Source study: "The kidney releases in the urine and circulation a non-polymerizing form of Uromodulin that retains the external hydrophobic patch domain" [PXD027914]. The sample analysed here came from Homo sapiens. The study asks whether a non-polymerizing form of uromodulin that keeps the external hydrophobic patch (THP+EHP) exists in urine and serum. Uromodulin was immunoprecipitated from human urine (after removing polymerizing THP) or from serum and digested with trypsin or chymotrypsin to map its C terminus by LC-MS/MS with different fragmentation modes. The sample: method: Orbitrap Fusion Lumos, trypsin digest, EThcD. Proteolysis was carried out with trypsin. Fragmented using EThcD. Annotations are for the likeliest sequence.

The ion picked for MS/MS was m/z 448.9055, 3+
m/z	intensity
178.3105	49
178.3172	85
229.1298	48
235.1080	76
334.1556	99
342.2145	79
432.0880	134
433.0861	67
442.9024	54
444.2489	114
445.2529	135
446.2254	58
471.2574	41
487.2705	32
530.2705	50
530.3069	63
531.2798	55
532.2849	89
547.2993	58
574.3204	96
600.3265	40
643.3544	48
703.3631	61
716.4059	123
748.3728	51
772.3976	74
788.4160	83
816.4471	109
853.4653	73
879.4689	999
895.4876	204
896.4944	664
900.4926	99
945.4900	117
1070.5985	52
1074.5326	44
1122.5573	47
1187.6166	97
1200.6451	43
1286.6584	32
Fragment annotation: 945.4900 [c(8)+], 816.4471 [c(7)+], 900.4926 [z(7)+], 1187.6166 [c(10)+], 574.3204 [c(5)+], 788.4160 [y(6)+], 772.3976 [z(6)+], 703.3631 [c(6)+], 446.2254 [c(4)+], 531.2798 [z(4)+H+], 442.9024 [parent-H2O+++], 1070.5985 [z(9)+], 530.2705 [z(4)+], 643.3544 [z(5)+], 1074.5326 [c(9)+], 1200.6451 [z(10)+H+], 600.3265 [z(10)++], 487.2705 [y(8)++]
Top hit: EEIGKELEELR (near certain)
PTMs: none
Calculated monoisotopic mass: 1343.6933 Da
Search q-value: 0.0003
Species: Homo sapiens
Neutral mass: 1343.695 Da
Order taken from the database: none